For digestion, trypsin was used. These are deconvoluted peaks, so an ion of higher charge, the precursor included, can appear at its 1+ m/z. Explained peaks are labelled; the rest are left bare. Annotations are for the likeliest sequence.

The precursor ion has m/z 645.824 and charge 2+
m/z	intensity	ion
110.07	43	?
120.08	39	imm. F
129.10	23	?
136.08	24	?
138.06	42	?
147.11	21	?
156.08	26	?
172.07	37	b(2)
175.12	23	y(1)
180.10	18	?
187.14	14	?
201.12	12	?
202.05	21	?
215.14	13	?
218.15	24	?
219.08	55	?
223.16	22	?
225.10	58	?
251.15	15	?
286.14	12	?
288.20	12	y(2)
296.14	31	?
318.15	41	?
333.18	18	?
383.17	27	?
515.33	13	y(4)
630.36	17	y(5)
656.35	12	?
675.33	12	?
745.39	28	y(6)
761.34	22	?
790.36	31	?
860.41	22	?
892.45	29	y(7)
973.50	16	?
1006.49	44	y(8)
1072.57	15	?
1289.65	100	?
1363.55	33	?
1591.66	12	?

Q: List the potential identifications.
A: GNINFDDLNIR (confidence 99%)

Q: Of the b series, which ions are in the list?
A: b2.